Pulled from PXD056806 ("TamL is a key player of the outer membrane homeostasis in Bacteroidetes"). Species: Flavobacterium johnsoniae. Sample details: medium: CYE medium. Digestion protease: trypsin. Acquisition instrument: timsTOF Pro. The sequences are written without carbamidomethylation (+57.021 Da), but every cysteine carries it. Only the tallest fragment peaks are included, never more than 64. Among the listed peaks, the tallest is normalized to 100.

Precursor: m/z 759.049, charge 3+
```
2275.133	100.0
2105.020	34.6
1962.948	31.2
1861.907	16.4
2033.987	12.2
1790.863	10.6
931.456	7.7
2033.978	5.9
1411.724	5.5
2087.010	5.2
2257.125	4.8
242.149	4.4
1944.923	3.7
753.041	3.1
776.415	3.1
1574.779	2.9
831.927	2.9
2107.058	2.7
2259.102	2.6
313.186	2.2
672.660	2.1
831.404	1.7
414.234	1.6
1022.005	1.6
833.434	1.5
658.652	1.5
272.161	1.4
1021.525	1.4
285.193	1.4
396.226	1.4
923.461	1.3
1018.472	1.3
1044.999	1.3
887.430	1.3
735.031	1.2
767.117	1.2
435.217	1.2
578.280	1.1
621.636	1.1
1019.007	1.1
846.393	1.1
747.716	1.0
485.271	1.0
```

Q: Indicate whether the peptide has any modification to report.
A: No, none to report.

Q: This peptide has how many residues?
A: Residue count: 21.

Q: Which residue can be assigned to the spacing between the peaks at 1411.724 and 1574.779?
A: Gap 163.055: tyrosine (Y), residue mass 163.063.

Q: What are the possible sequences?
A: GLAATAESYKQHNQDLINSSK
Est. probability: 0.99
Other contenders: none found

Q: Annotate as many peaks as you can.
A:
m/z 242.149: b3
m/z 285.193: a4
m/z 313.186: b4
m/z 396.226: b5-H2O
m/z 414.234: b5
m/z 435.217: y4
m/z 485.271: b6
m/z 753.041: precursor-H2O+++
m/z 776.415: y7
m/z 831.404: y14++
m/z 846.393: b9-H2O
m/z 931.456: y16++
m/z 1411.724: y12
m/z 1574.779: y13
m/z 1790.863: y15
m/z 1861.907: y16
m/z 1944.923: y17-H2O
m/z 1962.948: y17
m/z 2033.987: y18
m/z 2087.010: y19-H2O
m/z 2105.020: y19
m/z 2275.133: precursor

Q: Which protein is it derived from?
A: Chemotaxis protein MotB (SAMN05444388_11065, A0A1M5SNU0), residues 53 to 73; it is shared, with other genes numbering 1.

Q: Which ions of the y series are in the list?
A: y4, y7, y12, y13, y14, y15, y16, y17, y18 and y19.